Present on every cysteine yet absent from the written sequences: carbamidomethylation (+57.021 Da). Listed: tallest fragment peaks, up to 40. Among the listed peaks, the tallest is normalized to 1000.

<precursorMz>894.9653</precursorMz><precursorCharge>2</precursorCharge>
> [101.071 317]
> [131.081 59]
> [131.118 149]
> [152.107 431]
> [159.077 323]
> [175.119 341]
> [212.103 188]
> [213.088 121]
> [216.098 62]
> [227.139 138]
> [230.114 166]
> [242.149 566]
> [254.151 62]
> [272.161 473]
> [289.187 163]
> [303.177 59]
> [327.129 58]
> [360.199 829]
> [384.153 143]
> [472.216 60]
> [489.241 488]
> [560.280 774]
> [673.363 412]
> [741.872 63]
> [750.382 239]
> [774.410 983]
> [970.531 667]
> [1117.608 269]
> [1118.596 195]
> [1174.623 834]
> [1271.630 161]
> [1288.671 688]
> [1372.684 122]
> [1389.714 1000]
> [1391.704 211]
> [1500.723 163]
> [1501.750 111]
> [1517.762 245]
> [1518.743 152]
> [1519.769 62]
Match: SAIQTNGFK(cr)TLAEGQR (90%)
Mods: crotonylation on K9; Calculated mass: 1787.9166 Da; Precursor mass error: -0.3 ppm; Bond coverage: 14 of 15; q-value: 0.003; Protein: Cold shock-like protein CspE (cspE, P0A974); Protein positions: 34-49; Measured neutral mass: 1787.916 Da; Specificity: one end was not made by the enzyme
Identified fragments:
m/z 101.07: immonium Q
m/z 131.08: a_2
m/z 159.08: b_2
m/z 175.12: y_1
m/z 212.10: internal QT-H2O
m/z 216.10: internal TN
m/z 230.11: internal QT
m/z 242.15: internal IQ
m/z 254.15: b_3-H2O
m/z 272.16: b_3
m/z 303.18: y_2
m/z 360.20: y_3
m/z 472.22: y_4-NH3
m/z 489.24: y_4
m/z 560.28: y_5
m/z 673.36: y_6
m/z 750.38: y_13-H2O²⁺
m/z 774.41: y_7
m/z 970.53: y_8
m/z 1117.61: y_9
m/z 1174.62: y_10
m/z 1271.63: y_11-NH3
m/z 1288.67: y_11
m/z 1372.68: y_12-NH3
m/z 1389.71: y_12
m/z 1517.76: y_13

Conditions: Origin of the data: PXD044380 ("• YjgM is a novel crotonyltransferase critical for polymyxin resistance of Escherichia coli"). The sample comes from Escherichia coli. Experimental condition: material: whole-cell protein; genotype: wild type; extract: crotonyl-lysine peptide enrichment. The digest was prepared with trypsin. For these measurements the instrument was Q Exactive and fragmentation was done by HCD.